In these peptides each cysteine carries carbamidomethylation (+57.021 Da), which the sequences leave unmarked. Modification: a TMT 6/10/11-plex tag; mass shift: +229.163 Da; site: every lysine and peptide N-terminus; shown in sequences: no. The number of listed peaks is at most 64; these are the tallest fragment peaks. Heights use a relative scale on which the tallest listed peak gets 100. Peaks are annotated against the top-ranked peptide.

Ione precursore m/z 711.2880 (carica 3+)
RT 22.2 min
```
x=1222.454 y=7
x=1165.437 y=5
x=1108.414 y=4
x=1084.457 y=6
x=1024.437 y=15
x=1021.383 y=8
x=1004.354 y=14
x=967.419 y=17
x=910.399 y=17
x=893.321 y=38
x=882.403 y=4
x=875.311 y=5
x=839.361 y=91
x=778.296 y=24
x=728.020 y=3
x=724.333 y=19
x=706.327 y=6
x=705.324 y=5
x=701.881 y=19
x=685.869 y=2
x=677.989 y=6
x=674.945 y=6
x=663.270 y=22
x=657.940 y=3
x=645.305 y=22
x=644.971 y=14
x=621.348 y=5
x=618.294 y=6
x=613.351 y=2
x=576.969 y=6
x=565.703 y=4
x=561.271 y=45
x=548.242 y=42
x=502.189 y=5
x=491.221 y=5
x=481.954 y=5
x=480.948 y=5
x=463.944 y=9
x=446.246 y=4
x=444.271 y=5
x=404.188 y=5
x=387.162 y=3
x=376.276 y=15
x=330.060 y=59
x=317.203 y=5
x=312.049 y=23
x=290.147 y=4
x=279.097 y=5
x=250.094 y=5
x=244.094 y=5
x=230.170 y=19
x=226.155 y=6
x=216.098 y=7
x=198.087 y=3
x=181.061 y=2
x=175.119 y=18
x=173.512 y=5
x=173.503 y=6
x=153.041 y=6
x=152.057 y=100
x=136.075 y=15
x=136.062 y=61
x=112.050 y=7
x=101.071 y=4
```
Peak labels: b5+ 839.361, b3+ 561.271, y5+ 548.242, y8+ 893.321, y7+ 778.296, y6+ 663.270, b4+ 724.333, tag ion 230.170, y1+ 175.119, b7+ 967.419, b6+ 910.399, imm Y 136.075, b8+ 1024.437, y9-NH3+ 1004.354, y9+ 1021.383, int. SQ 216.098, y12+ 1222.454, b4-H2O+ 706.327, y11+ 1165.437, y3+ 404.188, int. QD 244.094, b1+ 317.203, int. DY 279.097, y4+ 491.221, y9-H2O++ 502.189, y8-H2O+ 875.311, y10+ 1108.414, a6+ 882.403, imm Q 101.071, b2+ 446.246, y2+ 290.147, y3-NH3+ 387.162, int. SQ-H2O 198.087
Candidate peptides:
  SEDYDAGGSQDDDGSNDR [99%]
Mods: only the fixed ones | Molecular formula: C79[13C]4H123N24[15N]O41 | Calculated mass: 2130.8413 Da | Share of listed intensity explained: 53% | Bond coverage: 17 of 17 | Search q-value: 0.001 | Protein's organism: Homo sapiens | Order not shown by the fragments: none

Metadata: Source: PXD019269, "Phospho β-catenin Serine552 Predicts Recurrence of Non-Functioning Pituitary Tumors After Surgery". The biological material was derived from Homo sapiens. The sample: material: pituitary tumour tissue; clinical group: non-functioning pituitary tumour; extract: TiO2 phosphopeptide enrichment; tmt channels: non-invasive/non-recurrent (126), invasive (127, 129), recurrent (130); fraction: bRPLC fraction 7. enzyme=trypsin. Spectra were recorded on LTQ Orbitrap using HCD fragmentation.